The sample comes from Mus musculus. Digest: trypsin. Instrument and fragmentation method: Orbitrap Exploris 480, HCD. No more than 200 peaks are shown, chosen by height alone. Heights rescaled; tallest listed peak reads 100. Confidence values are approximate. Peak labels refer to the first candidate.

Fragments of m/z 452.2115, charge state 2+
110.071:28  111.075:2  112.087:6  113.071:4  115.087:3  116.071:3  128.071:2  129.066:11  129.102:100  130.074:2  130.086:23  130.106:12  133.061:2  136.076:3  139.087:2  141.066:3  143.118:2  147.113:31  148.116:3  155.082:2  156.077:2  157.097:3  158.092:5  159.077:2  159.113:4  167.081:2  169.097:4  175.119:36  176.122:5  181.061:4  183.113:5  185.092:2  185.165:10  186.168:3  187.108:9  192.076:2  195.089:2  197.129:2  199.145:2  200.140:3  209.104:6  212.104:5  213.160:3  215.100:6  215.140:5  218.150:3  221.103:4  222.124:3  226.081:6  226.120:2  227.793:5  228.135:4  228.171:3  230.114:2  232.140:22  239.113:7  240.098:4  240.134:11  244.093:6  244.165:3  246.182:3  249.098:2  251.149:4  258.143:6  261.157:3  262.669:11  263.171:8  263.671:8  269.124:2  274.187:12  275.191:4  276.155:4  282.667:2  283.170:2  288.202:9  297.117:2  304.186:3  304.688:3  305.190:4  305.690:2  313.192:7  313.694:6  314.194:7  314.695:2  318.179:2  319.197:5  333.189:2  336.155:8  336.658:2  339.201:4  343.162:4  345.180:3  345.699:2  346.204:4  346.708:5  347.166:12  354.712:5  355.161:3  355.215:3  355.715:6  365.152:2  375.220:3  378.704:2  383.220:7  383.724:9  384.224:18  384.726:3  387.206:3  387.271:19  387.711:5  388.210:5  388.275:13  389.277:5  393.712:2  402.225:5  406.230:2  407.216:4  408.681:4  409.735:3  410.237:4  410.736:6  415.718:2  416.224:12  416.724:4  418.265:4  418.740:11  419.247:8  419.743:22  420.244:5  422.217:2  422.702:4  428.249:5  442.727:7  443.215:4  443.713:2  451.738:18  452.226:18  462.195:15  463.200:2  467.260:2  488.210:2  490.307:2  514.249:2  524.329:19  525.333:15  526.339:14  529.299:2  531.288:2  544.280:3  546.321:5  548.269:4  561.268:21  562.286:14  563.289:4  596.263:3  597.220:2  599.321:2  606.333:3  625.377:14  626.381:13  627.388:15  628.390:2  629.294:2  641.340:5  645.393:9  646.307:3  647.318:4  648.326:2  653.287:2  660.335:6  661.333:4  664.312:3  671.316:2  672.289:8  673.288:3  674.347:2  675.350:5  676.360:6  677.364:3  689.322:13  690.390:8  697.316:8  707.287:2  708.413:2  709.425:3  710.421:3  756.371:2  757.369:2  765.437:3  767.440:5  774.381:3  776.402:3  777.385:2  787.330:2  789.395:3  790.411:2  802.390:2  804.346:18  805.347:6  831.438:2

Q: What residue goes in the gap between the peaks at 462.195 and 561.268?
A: The peaks are 99.073 apart, matching valine (V) with residue mass 99.068.

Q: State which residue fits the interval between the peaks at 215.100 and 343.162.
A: Observed 128.062, residue mass 128.059, matched to glutamine (Q).

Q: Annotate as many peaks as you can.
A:
| m/z | ion |
|---|---|
| 175.119 | y1 |
| 232.140 | y2 |
| 347.166 | y3 |
| 462.195 | y4 |
| 561.268 | y5 |
| 689.322 | y6 |
| 804.346 | y7 |
| 215.100 | b2 |
| 343.162 | b3 |
| 672.289 | b6 |
| 158.092 | y1-NH3 |
| 671.316 | y6-H2O |
| 336.155 | y6-H2O++ |
| 787.330 | y7-NH3 |
| 187.108 | a2 |
| 443.215 | prec-H2O++ |
| 112.087 | immonium R-NH3 |
| 176.122 | y1 M+1 |
| 336.658 | y6-H2O++ M+1 |
| 443.713 | prec-H2O++ M+1 |
| 463.200 | y4 M+1 |
| 673.288 | b6 M+1 |
| 805.347 | y7 M+1 |

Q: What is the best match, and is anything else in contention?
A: VDQVDDGR
How sure: very high

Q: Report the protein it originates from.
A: SUN domain-containing protein 1 (Sun1, Q9D666), residues 522 to 529.